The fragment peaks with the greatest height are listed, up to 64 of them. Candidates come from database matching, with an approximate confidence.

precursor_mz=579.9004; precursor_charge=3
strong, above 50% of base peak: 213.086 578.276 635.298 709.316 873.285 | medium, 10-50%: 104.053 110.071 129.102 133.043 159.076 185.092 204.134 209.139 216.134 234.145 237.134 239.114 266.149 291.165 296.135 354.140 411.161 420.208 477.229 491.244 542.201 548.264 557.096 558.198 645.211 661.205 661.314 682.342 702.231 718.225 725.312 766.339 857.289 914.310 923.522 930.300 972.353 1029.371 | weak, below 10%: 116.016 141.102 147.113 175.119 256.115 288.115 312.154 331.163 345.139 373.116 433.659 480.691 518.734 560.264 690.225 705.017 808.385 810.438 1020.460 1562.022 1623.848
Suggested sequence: [Carbamidomethyl]-THDM[Oxidation]C[Carbamidomethyl]PDVMSAGESK - 0.45 or [Carbamidomethyl]-THDMC[Carbamidomethyl]P[Oxidation]DVMSAGESK - 0.20 or TH[Carbamidomethyl]DM[Oxidation]C[Carbamidomethyl]PDVMSAGESK - 0.15 or THD[Carbamidomethyl]M[Oxidation]C[Carbamidomethyl]PDVMSAGESK - 0.05 or other - 0.15
Same sequence; the site is what is uncertain.
Precursor neutral mass: 1736.679 Da
Peaks accounted for (first sequence): y6 = 578.276 | y7 = 709.316 | y2 = 234.145 | b7 = 930.300 | y4 = 420.208 | b5 = 718.225 | y5 = 491.244 | Imm-M = 104.053 | Imm-H = 110.071 | b3 = 411.161 | b8 = 1029.371 | b2 = 296.135 | Imm-C(cam) = 133.043 | y1-H2O = 129.102 | y2-H2O = 216.134 | b1 = 159.076 | b4 = 558.198 | internal SAGE = 345.139 | internal PDV = 312.154 | y8 = 808.385 | y1 = 147.113 | y6-H2O = 560.264 | internal C[Carbamidomethyl]PD = 373.116 | y10 = 1020.460

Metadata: The specimen is from Apis mellifera. Proteolysis was carried out with trypsin. The peptides were measured on Q Exactive HF-X.